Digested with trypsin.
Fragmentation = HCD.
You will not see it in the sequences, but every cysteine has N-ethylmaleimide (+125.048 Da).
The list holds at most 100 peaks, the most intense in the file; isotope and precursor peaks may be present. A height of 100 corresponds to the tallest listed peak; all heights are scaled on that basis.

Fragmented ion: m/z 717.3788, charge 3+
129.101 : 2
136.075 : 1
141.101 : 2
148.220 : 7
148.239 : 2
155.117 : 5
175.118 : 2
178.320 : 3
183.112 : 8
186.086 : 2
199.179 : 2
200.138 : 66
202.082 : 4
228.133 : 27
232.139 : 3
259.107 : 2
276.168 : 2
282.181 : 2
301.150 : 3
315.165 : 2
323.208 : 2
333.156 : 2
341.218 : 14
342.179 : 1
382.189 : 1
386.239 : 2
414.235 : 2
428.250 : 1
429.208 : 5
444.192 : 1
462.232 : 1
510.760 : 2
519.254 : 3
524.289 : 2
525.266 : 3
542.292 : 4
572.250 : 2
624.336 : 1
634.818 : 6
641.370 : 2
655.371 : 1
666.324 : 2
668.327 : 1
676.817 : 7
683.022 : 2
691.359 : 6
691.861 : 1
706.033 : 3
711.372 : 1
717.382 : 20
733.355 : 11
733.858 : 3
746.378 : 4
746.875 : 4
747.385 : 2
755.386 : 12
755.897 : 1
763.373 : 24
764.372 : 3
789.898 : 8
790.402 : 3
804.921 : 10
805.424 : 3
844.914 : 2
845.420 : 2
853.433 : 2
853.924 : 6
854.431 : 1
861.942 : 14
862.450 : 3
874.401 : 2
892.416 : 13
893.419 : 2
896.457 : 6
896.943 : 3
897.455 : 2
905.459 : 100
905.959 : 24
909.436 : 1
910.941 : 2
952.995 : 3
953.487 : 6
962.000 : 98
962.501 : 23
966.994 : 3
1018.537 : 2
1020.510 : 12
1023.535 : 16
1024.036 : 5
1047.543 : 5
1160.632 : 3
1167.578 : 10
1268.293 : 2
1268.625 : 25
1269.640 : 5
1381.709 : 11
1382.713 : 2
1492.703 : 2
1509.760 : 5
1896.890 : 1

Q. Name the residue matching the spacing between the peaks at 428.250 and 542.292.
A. Subtraction gives 114.042, which matches the residue mass of asparagine (N) (114.043).

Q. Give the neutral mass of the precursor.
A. Subtract 1.00728 from the m/z and multiply the result by 3: 2149.115 Da.

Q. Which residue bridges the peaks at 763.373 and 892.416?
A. They sit 129.043 apart, and that matches glutamate (E) (residue mass 129.043).

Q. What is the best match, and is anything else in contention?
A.
  NLISNVQITFKEPFGTEGR [almost certain]

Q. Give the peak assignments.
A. 175.12 [y1]; 200.14 [a2]; 202.08 [int. SN]; 228.13 [b2]; 232.14 [y2]; 276.17 [int. FK]; 301.15 [int. SNV]; 315.17 [int. ISN]; 323.21 [b3-H2O]; 341.22 [b3]; 342.18 [int. NVQ]; 382.19 [y7^2]; 414.24 [int. ISNV]; 428.25 [b4]; 429.21 [int. SNVQ]; 462.23 [y4]; 510.76 [y9^2]; 519.25 [y5]; 525.27 [b5-NH3]; 542.29 [b5]; 624.34 [b6-NH3]; 634.82 [y11^2]; 666.32 [y6]; 691.36 [y12^2]; 691.86 [y12^2+i]; 711.37 [p-H2O^3]; 717.38 [p^3]; 746.38 [y13-H2O^2]; 746.88 [y13-H2O^2+i]; 755.39 [y13^2]; 763.37 [y7]; 764.37 [y7+i]; 804.92 [y14^2]; 805.42 [y14^2+i]; 853.43 [y15-NH3^2]; 861.94 [y15^2]; 862.45 [y15^2+i]; 874.40 [y8-H2O]; 892.42 [y8]; 893.42 [y8+i]; 896.46 [y16-H2O^2]; 896.94 [y16-NH3^2]; 905.46 [y16^2]; 905.96 [y16^2+i]; 953.00 [y17-H2O^2]; 953.49 [y17-NH3^2]; 962.00 [y17^2]; 962.50 [y17^2+i]; 1018.54 [y18^2]; 1020.51 [y9]; 1167.58 [y10]; 1268.63 [y11]; 1381.71 [y12]; 1382.71 [y12+i]; 1509.76 [y13]

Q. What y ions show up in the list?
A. y1, y2, y4, y5, y6, y7, y8, y9, y10, y11, y12, y13, y14, y15, y16, y17 and y18.

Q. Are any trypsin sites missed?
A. Missed sites: 1, after K11.

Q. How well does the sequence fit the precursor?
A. theoretical_mz=717.3795; error=-1.0 ppm.